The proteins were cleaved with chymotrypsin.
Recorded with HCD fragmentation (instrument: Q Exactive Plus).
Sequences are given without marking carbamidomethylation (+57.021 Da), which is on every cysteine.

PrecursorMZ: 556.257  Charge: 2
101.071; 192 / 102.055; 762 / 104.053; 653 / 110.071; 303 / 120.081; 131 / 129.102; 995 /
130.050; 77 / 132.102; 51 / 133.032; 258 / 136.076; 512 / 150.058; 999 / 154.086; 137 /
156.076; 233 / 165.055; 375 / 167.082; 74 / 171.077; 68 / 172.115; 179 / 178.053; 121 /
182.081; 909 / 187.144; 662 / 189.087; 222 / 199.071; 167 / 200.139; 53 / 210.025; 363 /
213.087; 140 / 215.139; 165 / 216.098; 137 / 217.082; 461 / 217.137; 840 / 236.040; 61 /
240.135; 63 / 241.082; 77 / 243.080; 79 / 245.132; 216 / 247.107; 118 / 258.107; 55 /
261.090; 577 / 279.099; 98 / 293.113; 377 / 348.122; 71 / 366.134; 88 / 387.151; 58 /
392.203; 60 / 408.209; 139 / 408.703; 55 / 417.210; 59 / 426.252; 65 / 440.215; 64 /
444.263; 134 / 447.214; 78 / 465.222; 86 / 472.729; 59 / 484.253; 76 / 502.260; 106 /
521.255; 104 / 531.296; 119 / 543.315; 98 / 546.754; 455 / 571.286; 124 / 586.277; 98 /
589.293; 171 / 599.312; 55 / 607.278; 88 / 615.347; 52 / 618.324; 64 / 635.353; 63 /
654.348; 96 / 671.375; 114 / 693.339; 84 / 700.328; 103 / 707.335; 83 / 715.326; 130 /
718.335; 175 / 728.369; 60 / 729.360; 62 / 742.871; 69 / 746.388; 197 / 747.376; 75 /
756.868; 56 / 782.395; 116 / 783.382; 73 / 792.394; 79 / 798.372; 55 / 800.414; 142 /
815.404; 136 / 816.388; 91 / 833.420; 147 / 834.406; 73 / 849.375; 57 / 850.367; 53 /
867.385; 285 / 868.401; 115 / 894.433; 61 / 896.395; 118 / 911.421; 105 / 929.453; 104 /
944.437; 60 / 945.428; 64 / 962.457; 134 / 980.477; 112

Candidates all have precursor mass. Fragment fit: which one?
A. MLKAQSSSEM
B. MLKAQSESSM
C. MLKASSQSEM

C
A count of matched b and y ions gives 11 for A, 6 for B and 13 for C.

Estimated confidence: very strong, 99%
Fragment annotation:
ion	m/z
y1	150.058
a2	217.137
imm(E)	102.055
imm(M)	104.053
y2-H2O	261.090
y8	867.385
b2	245.132
b7	746.388
imm(Q)	101.071
b8	833.420
b8-H2O++	408.209
b8-H2O	815.404
b9	962.457
b4	444.263
b5	531.296
y9	980.477
y2	279.099
b8-NH3	816.388
y3	366.134
y3-H2O	348.122
b4-H2O	426.252
b9-NH3	945.428
b6	618.324
b7-NH3	729.360
b9-H2O	944.437
b7-H2O	728.369
b9-H2O++	472.729
b8++	417.210
y8-H2O	849.375
b8-NH3++	408.703
y8-NH3	850.367